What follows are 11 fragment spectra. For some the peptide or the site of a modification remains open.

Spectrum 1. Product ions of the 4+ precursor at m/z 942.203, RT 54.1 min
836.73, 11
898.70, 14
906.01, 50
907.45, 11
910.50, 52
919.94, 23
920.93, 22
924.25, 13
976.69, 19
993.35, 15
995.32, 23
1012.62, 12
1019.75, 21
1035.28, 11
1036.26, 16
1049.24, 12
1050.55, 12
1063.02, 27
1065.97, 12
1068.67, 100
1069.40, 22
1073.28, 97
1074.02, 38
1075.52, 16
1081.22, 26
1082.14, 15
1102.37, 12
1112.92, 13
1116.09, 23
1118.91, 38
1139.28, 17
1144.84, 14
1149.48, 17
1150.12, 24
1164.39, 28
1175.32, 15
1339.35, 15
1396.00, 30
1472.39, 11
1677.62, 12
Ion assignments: no ion series assigned
Top candidate: no confident match
Measured neutral mass: 3764.783 Da

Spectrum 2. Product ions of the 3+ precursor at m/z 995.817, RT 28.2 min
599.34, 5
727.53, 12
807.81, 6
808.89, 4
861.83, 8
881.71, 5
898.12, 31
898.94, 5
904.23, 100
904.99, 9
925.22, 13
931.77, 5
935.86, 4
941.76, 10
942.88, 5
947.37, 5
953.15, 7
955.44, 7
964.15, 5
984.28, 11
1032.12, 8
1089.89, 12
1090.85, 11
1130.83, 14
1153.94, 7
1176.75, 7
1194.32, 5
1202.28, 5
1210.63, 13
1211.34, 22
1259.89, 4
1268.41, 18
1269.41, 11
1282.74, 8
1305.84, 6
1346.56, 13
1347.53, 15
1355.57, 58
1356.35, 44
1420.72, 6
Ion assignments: no ion series assigned
Top candidate: unknown
Measured neutral mass: 2984.429 Da

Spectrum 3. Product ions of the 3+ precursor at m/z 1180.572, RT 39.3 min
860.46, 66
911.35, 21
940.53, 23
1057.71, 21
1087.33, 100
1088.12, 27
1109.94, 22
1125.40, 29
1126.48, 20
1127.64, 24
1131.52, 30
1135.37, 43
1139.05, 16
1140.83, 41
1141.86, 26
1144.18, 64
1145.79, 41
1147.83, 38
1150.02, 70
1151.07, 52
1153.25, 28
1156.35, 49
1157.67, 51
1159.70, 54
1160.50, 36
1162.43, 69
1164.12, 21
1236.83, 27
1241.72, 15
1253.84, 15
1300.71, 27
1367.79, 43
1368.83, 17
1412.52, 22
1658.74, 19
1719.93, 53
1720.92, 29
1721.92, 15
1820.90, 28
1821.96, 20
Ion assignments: no ion series assigned
Top candidate: not identified
Measured neutral mass: 3538.694 Da

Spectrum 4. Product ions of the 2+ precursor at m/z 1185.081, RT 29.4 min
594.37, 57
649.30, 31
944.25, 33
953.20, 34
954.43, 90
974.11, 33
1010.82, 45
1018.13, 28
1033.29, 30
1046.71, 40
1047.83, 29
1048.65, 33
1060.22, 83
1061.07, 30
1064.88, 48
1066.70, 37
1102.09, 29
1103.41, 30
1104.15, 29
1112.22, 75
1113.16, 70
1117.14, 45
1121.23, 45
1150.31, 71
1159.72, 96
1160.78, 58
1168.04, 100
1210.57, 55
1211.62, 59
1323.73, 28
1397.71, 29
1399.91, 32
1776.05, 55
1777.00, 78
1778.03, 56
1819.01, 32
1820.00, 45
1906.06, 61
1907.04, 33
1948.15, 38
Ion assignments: no ion series assigned
Top candidate: none found
Measured neutral mass: 2368.147 Da

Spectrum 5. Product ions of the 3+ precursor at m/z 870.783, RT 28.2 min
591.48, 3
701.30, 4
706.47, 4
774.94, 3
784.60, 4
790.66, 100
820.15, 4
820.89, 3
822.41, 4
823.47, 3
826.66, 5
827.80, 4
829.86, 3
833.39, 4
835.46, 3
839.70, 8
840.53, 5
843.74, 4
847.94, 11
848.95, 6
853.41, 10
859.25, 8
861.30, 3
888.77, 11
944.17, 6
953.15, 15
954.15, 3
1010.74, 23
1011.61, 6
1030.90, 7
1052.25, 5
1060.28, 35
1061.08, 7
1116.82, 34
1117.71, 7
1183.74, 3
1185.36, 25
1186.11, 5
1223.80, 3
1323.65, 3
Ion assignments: 1323.65 [y10+] | 839.70 [y13++ +QNL] | 888.77 [y14++ +P] | 953.15 [y15++ +E] | 1010.74 [y16++ +D] | 1060.28 [y17++ +V] | 1116.82 [y18++ +L] | 1185.36 [y19++ +H] | 790.66 [y19+++] | 591.48 [b5+] | 706.47 [b6+ +D] | 835.46 [b7+ +E]
Top candidate: LKHLVDEPQNLIKQNC(pam)DQFEK [70%]
Measured neutral mass: 2609.327 Da

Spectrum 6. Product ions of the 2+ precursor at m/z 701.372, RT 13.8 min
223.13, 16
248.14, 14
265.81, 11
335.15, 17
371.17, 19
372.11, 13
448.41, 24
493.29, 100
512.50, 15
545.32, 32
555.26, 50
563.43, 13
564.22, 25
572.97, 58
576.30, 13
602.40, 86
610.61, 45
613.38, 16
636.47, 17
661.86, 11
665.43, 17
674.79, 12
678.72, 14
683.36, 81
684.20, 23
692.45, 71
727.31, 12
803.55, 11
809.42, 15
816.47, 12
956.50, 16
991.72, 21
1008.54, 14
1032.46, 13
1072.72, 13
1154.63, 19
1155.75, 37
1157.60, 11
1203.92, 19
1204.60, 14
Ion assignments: 248.14 [y2+ +TK] | 448.41 [y4+ +AE] | 576.30 [y5+ +K] | 1032.46 [y9+] | 545.32 [y10++ +G] | 1203.92 [y11+ +N] | 602.40 [y11++] | 613.38 [b6+] | 727.31 [b7+ +N] | 1154.63 [b11+] | 1072.72 [y10-NH3+] | 809.42 [b8-NH3+] | 1008.54 [b10-NH3+] | 692.45 [prec-H2O++]
Top candidate: VVNGNQ(deam)NVKAETK [55%] / VVNGN(deam)QNVKAETK [30%] / VVNGNQN(deam)VKAETK [10%]
The fragments leave the site open.
Source protein: Catabolite control protein A (ccpA, P67655); Measured neutral mass: 1400.729 Da

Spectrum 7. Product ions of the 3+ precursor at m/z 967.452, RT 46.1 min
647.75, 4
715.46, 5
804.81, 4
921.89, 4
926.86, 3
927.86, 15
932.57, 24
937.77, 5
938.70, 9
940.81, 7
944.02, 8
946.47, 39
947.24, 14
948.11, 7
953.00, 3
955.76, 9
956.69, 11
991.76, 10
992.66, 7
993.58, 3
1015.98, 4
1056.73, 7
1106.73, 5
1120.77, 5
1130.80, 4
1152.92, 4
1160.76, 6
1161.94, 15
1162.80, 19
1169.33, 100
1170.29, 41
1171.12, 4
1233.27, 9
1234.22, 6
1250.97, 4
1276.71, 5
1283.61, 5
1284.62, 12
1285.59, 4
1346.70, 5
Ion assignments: no ion series assigned
Top candidate: not identified
Measured neutral mass: 2899.334 Da

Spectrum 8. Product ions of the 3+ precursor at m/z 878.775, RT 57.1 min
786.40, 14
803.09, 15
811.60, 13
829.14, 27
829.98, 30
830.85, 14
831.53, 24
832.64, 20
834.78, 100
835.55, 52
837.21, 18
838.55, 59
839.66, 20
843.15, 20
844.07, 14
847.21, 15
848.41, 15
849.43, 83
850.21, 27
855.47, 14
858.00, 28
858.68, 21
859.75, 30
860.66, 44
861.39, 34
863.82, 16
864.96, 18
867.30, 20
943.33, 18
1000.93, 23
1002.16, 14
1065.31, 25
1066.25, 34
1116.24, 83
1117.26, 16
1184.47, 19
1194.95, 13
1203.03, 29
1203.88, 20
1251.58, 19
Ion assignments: 861.39 [y14++] | 943.33 [y15++ +Y] | 1000.93 [y16++ +D] | 1065.31 [y17++ +E] | 829.98 [y20+++ +PC(cam)T]
Top candidate: M(ox)PC(cam)TEDYLSLILNRLC(pam)VLHEK [30%]
Measured neutral mass: 2633.303 Da

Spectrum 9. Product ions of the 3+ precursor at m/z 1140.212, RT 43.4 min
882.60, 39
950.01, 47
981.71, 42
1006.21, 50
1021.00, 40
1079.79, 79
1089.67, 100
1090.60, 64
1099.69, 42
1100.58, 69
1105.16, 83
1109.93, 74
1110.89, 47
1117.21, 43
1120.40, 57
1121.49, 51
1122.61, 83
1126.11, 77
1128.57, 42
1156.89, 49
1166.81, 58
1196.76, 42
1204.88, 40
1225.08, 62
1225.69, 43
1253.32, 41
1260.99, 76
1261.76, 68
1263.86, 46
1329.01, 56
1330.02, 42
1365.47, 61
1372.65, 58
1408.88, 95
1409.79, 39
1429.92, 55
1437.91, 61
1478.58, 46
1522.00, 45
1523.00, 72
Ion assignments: no ion series assigned
Top candidate: no peptide assigned
Measured neutral mass: 3417.614 Da

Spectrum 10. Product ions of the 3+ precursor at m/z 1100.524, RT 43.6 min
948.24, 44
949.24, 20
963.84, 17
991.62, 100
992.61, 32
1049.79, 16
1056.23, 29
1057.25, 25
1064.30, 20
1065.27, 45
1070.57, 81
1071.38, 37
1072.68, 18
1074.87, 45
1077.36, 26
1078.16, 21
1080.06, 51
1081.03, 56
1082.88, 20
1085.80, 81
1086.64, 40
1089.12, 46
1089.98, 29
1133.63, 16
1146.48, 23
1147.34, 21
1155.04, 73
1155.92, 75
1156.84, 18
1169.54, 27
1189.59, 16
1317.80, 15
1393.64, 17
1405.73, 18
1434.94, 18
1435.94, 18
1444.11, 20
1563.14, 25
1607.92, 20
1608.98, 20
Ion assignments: no ion series assigned
Top candidate: no peptide assigned
Measured neutral mass: 3298.550 Da

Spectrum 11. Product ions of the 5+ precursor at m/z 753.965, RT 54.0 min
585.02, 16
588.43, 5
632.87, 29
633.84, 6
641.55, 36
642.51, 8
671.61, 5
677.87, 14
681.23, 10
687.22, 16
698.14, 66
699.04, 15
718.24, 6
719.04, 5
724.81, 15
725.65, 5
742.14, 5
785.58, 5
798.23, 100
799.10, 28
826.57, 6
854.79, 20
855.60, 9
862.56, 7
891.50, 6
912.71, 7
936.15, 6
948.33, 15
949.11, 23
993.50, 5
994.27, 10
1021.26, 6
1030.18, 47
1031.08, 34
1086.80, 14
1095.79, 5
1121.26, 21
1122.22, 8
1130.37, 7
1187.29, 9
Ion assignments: 585.02 [y9++] | 641.55 [y10++ +L] | 698.14 [y11++ +I] | 798.23 [y13++ +SL] | 854.79 [y14++ +L] | 936.15 [y15++ +Y] | 993.50 [y16++ +D] | 826.57 [b13++] | 948.33 [b15++ +ED] | 632.87 [b15+++] | 1030.18 [b16++ +Y] | 1086.80 [b17++ +L] | 724.81 [b17+++]
Top candidate: C(cam)C(cam)TKPE(me)SERMPC(cam)TEDYLSLILNRLC(cam)VLHEK [10%] / C(cam)C(cam)TKPESE(me)RMPC(cam)TEDYLSLILNRLC(cam)VLHEK [10%] / C(cam)C(cam)TKPESERMPC(cam)TE(me)DYLSLILNRLC(cam)VLHEK [10%]
The fragments leave the site open.
Measured neutral mass: 3764.789 Da

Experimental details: organism=Staphylococcus aureus. Experimental condition: genotype: srtA deletion; treatment: albumin bait; extract: albumin pull-down. Proteolytic enzyme: trypsin. Acquisition details: instrument LTQ Orbitrap Elite, fragmentation CID. Fragments were measured at unit resolution, so match them within 0.5 m/z.